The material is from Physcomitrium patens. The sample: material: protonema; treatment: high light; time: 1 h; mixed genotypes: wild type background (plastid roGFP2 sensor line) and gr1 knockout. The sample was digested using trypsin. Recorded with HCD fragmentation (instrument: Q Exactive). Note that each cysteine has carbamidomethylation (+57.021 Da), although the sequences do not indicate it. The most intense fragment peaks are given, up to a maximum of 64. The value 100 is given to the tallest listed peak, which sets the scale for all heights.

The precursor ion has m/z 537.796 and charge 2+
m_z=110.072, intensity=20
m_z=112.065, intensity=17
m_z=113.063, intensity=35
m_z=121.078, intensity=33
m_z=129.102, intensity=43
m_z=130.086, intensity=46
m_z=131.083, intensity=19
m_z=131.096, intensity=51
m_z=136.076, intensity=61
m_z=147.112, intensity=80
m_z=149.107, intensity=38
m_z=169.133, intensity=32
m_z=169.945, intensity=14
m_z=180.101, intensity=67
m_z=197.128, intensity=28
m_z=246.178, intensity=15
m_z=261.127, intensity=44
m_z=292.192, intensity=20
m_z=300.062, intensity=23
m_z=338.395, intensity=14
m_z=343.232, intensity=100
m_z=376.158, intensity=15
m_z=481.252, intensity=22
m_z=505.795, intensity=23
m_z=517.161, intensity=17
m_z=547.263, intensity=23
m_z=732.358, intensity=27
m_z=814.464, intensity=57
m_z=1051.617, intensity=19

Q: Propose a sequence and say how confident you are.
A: IM(+15.99)VEKDPVK - confident, 99%

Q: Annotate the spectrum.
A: 147.112 = y1, 246.178 = y2, 343.232 = y3, 814.464 = y7, 481.252 = y8^2, 261.127 = b2, 732.358 = b6, 129.102 = y1-18, 130.086 = y1-17, 197.128 = b2-64, 505.795 = precursor-64^2

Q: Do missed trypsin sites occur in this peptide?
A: The number of missed sites is 1: after K5.

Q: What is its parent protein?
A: Photosystem I P700 chlorophyll a apoprotein A1 (psaA, Q8MFA3), residues 12 to 20.

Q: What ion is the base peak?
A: m/z 343.232 is y3: the last 3 residues (PVK), charge 1+.

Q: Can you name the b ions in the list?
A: b2 and b6.